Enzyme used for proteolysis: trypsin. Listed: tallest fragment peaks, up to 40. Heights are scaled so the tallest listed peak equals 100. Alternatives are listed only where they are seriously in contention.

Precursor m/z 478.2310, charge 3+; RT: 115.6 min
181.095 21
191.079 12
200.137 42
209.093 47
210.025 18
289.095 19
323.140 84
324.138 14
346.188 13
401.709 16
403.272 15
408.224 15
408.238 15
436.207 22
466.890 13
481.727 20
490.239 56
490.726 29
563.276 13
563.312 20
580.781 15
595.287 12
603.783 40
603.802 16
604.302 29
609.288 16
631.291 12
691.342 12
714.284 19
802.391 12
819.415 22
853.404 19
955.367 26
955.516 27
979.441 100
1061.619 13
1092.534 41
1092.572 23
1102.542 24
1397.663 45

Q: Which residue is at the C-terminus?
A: K, that is, lysine.

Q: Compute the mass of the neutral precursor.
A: Computed: 1431.671 Da. Method: (m/z − 1.00728) × 3.

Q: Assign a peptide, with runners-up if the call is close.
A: EPNLC(cam)QQC(cam)AGKK, probability 99%

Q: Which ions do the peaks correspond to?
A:
- 403.27: y4
- 563.31: y5
- 691.34: y6
- 346.19: y6^2
- 819.42: y7
- 979.44: y8
- 490.24: y8^2
- 1092.53: y9
- 603.78: y10^2
- 802.39: y7-NH3
- 401.71: y7-NH3^2
- 481.73: y8-NH3^2
- 595.29: y10-NH3^2
- 209.09: b2-H2O
- 323.14: b3-H2O
- 436.21: b4-H2O
- 289.10: C(cam)Q internal
- 324.14: b3-H2O+i

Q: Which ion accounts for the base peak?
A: Assignment for m/z 979.441: y8, i.e. the last 8 residues (CQQCAGKK), charge 1+.

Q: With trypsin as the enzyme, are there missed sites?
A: 1, C-terminal to K11.

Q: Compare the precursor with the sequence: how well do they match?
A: Taking 478.2272 as the calculated m/z, the error equals +7.9 ppm.

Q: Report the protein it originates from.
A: Serotransferrin-B (tf-b, Q6PGT3), residues 185 to 196; the same sequence is also encoded elsewhere (other genes: 1).